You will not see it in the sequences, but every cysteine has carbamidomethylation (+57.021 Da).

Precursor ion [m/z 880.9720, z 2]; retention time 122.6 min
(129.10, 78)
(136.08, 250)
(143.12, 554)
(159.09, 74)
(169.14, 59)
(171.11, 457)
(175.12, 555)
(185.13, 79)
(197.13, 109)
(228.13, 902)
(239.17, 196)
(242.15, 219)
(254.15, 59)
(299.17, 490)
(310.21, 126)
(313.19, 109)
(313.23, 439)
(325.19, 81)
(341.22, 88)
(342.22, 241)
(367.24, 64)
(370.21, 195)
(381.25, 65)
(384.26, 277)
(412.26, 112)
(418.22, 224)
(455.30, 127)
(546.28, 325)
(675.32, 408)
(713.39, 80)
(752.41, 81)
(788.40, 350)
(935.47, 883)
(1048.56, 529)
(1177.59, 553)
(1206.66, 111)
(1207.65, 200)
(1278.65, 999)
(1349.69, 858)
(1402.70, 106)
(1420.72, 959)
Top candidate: GIGLAATEIFLEQGWR
How sure: confident, 99%
Formula: C81H125N21O23
Monoisotopic mass: 1759.9257 Da
Error: +2.1 ppm
Intensity explained: 76%
Protein match: Short-chain dehydrogenase/reductase SDR (Pden_4822, A1BBI9)
Species: Paracoccus denitrificans
Stretches of unproven order: G1-I2, T7-E8, G14-W15
Peaks accounted for:
- 143.12: a2
- 159.09: imm(W)
- 171.11: b2
- 175.12: y1
- 185.13: int. LA
- 228.13: b3
- 242.15: int. GLA
- 313.19: int. GLAA
- 313.23: a4
- 341.22: b4
- 384.26: a5
- 412.26: b5
- 418.22: y3
- 546.28: y4
- 675.32: y5
- 713.39: b8
- 788.40: y6
- 935.47: y7
- 1048.56: y8
- 1278.65: y10
- 1349.69: y11
- 1402.70: y12-18
- 1420.72: y12

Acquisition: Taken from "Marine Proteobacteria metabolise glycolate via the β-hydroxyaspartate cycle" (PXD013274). The material is from Paracoccus denitrificans PD1222. Recorded for this sample: strain: PD1222; material: cells; time: mid-exponential phase; extract: SDS lysate, tryptic peptides (SP3). Digestion protease: trypsin. MS instrument: Q Exactive.